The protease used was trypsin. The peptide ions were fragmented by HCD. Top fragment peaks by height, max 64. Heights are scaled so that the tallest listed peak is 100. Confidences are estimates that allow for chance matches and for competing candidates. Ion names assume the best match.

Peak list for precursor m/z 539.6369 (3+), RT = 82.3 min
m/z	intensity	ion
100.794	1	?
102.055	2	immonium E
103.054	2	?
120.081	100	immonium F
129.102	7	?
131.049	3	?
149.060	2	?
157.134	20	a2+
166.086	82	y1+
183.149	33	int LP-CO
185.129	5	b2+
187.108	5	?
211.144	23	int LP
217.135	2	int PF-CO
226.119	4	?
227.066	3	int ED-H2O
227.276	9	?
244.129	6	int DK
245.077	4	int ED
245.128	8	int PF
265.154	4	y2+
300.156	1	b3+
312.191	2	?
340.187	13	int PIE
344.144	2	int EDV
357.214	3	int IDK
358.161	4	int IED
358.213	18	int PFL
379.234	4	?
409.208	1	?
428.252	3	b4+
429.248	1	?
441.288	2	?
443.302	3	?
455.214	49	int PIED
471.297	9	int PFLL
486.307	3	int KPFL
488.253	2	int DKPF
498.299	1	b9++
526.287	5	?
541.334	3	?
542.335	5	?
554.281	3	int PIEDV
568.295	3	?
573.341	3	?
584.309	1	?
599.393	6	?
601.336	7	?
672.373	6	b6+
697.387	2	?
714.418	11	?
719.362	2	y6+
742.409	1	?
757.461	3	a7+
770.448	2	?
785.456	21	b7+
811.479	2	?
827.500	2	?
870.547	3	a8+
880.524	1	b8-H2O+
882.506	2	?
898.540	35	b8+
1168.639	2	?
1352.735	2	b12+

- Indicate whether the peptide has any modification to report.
  Negative.

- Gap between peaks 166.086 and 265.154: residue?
  Taking the difference yields 99.068, in agreement with valine (V), residue mass 99.068.

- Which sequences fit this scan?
  AIDKPFLLPIEDVF
Match confidence: almost certain, 99%
Competing matches: n/a

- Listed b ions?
  b2, b3, b4, b6, b7, b8, b9 and b12.

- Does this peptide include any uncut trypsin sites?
  None.